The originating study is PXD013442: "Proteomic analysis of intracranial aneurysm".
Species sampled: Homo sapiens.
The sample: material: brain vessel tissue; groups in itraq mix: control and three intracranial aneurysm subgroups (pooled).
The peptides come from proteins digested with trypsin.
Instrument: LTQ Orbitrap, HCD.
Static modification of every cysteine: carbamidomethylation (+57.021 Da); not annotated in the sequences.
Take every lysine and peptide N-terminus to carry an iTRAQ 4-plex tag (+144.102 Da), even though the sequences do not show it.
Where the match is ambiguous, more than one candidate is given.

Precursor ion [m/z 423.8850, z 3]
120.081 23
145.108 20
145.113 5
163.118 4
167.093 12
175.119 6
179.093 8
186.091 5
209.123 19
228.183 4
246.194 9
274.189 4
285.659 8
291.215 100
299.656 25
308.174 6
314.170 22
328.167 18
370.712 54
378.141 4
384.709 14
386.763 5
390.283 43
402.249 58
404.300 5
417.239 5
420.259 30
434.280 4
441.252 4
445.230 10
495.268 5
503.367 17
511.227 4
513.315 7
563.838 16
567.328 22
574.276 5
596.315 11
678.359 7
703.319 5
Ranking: {"YHEEFEK": "99%"}
Mods: only the fixed ones; Formula: C53[13C]6H84N12[15N]2O17; Calculated mass: 1268.6281 Da; Precursor error: +4.0 ppm; Matched intensity: 43%; Cleavages seen: 6 of 6; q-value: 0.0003; Observed mass: 1268.633 Da; Residues whose order the peaks leave open: none
Marked peaks: 120.081 = imm(F) | 274.189 = y(1)-17 | 291.215 = y(1) | 308.174 = b(1) | 402.249 = y(2)-18 | 417.239 = a(2) | 420.259 = y(2) | 445.230 = b(2) | 567.328 = y(3) | 574.276 = b(3) | 678.359 = y(4)-18 | 703.319 = b(4)